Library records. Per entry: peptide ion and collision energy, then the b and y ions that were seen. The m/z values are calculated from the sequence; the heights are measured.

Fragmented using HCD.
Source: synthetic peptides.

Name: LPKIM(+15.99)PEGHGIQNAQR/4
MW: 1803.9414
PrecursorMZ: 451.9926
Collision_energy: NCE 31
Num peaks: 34
175.12 21 y1
187.61 1 y3²⁺
211.14 4 b2
303.18 13 y2
308.66 2 y5²⁺
339.24 17 b3
340.52 2 b9³⁺
359.52 2 b10³⁺
365.20 1 y6²⁺
374.21 14 y3
413.23 1 b7²⁺
462.24 15 y8²⁺
488.26 33 y4
489.58 1 y13³⁺
490.75 16 y9²⁺
510.27 2 b9²⁺
532.28 23 y14³⁺
538.78 19 b10²⁺
544.28 5 b15³⁺
555.28 5 y10²⁺
564.63 100 y15³⁺
603.80 83 y11²⁺
616.32 52 y5
659.35 3 b12²⁺
677.32 19 y12²⁺
716.37 2 b13²⁺
729.40 13 y6
733.86 19 y13²⁺
786.42 50 y7
797.91 11 y14²⁺
923.48 4 y8
980.50 9 y9
1109.54 2 y10
1206.60 14 y11

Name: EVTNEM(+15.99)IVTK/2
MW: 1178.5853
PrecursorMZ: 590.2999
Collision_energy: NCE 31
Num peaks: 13
147.11 27 y1
229.12 29 b2
248.16 67 y2
330.17 4 b3
347.23 37 y3
425.72 6 y7²⁺
460.31 21 y4
476.24 18 y8²⁺
607.35 30 y5
736.39 45 y6
850.43 53 y7
951.48 100 y8
1050.55 1 y9

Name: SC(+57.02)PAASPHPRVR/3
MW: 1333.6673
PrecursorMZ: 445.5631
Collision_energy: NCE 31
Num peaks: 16
175.12 3 y1
248.07 10 b2
264.17 1 y4²⁺
274.19 1 y2
332.70 1 y5²⁺
381.23 3 y6²⁺
424.75 3 y7²⁺
460.26 10 y8²⁺
495.78 15 y9²⁺
527.34 2 y4
544.31 100 y10²⁺
664.40 1 y5
761.45 2 y6
848.48 1 y7
919.52 1 y8
990.56 1 y9

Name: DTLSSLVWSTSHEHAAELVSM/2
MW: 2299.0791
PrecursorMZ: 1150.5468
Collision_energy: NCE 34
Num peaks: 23
150.06 5 y1
217.08 25 b2
237.09 21 y2
330.17 24 b3
336.16 5 y3
417.20 26 b4
504.23 11 b5
617.31 30 b6
716.38 26 b7
790.87 11 b14²⁺
826.39 18 b15²⁺
857.42 10 y8
861.91 26 b16²⁺
902.46 14 b8
926.43 100 b17²⁺
982.97 30 b18²⁺
1032.51 4 b19²⁺
1123.52 5 y10
1210.55 5 y11
1311.60 6 y12
1398.63 11 y13
1443.68 3 b13
1584.71 5 y14

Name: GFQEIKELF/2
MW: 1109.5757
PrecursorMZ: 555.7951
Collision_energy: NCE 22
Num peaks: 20
166.09 100 y1
205.10 27 b2
279.17 12 y2
325.20 1 y5²⁺
333.16 21 b3
352.19 1 b6²⁺
408.21 4 y3
416.71 10 b7²⁺
453.75 62 y7²⁺
462.20 22 b4
473.26 11 b8²⁺
527.28 4 y8²⁺
536.31 32 y4
575.28 16 b5
649.39 28 y5
703.38 3 b6
778.43 46 y6
832.42 55 b7
906.49 24 y7
945.50 71 b8

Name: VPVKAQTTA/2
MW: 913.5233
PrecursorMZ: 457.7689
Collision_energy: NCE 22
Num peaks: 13
191.10 7 y2
197.13 9 b2
292.15 2 y3
296.20 1 b3
362.72 1 b7²⁺
408.23 100 y8²⁺
413.25 14 b8²⁺
619.34 6 y6
623.39 3 b6
718.41 16 y7
724.44 8 b7
815.46 16 y8
825.48 2 b8

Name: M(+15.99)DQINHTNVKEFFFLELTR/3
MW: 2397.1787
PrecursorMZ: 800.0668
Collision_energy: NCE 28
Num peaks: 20
175.12 49 y1
263.07 24 b2
276.17 24 y2
389.25 18 y3
391.13 42 b3
518.29 28 y4
631.38 53 y5
663.81 84 b11²⁺
665.36 61 y10²⁺
737.34 42 b12²⁺
778.45 100 y6
822.44 33 y13²⁺
890.97 32 y14²⁺
925.51 76 y7
947.99 88 y15²⁺
1004.54 60 y16²⁺
1068.57 44 y17²⁺
1069.47 76 b9
1072.58 87 y8
1201.63 88 y9

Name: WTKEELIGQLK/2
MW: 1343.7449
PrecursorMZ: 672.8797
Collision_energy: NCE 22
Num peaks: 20
147.11 20 y1
260.20 14 y2
288.13 22 b2
388.26 6 y3
416.23 9 b3
445.28 36 y4
529.32 100 y9²⁺
545.27 15 b4
558.36 15 y5
579.84 44 y10²⁺
671.45 13 y6
674.31 7 b5
787.40 12 b6
800.49 24 y7
900.48 19 b7
929.53 46 y8
1057.63 37 y9
1085.56 9 b9
1158.67 5 y10
1198.65 10 b10

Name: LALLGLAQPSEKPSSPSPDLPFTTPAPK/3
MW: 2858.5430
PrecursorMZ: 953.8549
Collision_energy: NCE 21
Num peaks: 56
185.13 8 b2
244.17 4 y2
298.21 32 b3
411.30 17 b4
412.26 7 y4
429.74 3 y8²⁺
468.32 23 b5
486.28 1 y9²⁺
513.30 2 y5
581.40 27 b6
592.32 16 y11²⁺
611.36 1 b12²⁺
614.35 2 y6
635.84 1 y12²⁺
652.44 26 b7
659.89 1 b13²⁺
684.36 29 y13²⁺
703.41 1 b14²⁺
727.88 5 y14²⁺
746.92 6 b15²⁺
761.42 1 y7
780.50 47 b8
795.45 1 b16²⁺
819.92 12 y16²⁺
838.96 10 b17²⁺
858.47 17 y8
877.55 1 b9
883.97 5 y17²⁺
945.00 2 b19²⁺
964.58 1 b10
971.56 3 y9
992.01 2 y19²⁺
1001.55 7 b20²⁺
1040.53 100 y20²⁺
1086.58 1 y10
1093.63 2 b11
1104.56 25 y21²⁺
1123.61 1 b22²⁺
1140.08 36 y22²⁺
1174.13 1 b23²⁺
1183.64 10 y11
1196.62 9 y23²⁺
1221.72 3 b12
1225.13 38 y24²⁺
1270.67 2 y12
1273.18 1 b25²⁺
1281.68 6 y25²⁺
1338.22 1 y26²⁺
1367.72 8 y13
1373.74 1 y27²⁺
1405.80 1 b14
1454.75 1 y14
1492.84 6 b15
1541.78 1 y15
1638.84 2 y16
1676.92 2 b17

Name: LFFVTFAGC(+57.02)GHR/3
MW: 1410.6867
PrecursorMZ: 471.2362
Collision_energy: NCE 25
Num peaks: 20
175.12 6 y1
261.16 39 b2
265.12 1 y4²⁺
293.63 3 y5²⁺
312.18 1 y2
329.15 8 y6²⁺
369.20 7 y3
402.68 15 y7²⁺
408.23 8 b3
453.21 60 y8²⁺
502.74 31 y9²⁺
529.23 6 y4
576.27 100 y10²⁺
586.25 40 y5
608.34 3 b5
649.81 26 y11²⁺
657.29 40 y6
804.36 31 y7
905.40 57 y8
1004.47 6 y9

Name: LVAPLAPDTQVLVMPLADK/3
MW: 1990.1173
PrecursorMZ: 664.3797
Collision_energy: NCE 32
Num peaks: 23
147.11 14 y1
213.16 100 b2
262.14 9 y2
272.16 3 y5²⁺
284.20 20 b3
333.18 17 y3
337.68 2 y6²⁺
381.25 2 b4
443.76 1 y8²⁺
446.26 2 y4
494.33 2 b5
543.31 68 y5
565.37 3 b6
665.36 2 y12²⁺
674.35 50 y6
713.88 2 y13²⁺
749.40 2 y14²⁺
773.42 49 y7
886.51 40 y8
889.99 1 y17²⁺
985.58 15 y9
1006.56 2 b10
1426.76 7 y13